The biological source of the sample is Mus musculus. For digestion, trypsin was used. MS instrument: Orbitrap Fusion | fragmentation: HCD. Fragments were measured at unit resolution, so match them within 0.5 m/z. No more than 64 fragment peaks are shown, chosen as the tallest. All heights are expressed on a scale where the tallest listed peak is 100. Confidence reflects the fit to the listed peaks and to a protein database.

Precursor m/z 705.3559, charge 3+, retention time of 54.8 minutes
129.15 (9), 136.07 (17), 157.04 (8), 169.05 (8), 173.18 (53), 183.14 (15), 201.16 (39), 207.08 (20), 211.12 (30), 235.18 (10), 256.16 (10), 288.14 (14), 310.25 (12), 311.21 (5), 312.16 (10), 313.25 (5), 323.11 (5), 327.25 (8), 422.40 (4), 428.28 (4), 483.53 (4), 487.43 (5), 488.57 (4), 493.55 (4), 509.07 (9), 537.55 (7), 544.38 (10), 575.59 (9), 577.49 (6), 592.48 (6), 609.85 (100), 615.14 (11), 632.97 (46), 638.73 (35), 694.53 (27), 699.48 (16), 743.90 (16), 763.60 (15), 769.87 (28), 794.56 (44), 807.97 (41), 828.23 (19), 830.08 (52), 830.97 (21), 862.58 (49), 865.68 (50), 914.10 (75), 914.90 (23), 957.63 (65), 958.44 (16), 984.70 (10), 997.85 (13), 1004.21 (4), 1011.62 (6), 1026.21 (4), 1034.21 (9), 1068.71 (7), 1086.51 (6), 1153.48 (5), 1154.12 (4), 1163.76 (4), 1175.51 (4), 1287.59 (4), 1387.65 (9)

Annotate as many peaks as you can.
544.38 (y5), 487.43 (y8++), 1086.51 (y9), 1387.65 (y12), 694.53 (y12++), 743.90 (y13++), 794.56 (y14++), 830.08 (y15++), 865.68 (y16++), 577.49 (y16+++), 914.10 (y17++), 609.85 (y17+++), 957.63 (y18++), 638.73 (y18+++), 201.16 (b2), 288.14 (b3), 828.23 (b9), 157.04 (y1-H2O), 183.14 (b2-H2O), 173.18 (a2), 428.28 (a5), 136.07 (Imm-Y)

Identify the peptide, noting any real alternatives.
SLSPAATVTAELHYEQGSPR
Conf.: confident, 99%

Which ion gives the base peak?
m/z 609.85 corresponds to y17+++, i.e. the last 17 residues (PAATVTAELHYEQGSPR), charge 3+.

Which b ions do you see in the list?
b2, b3 and b9.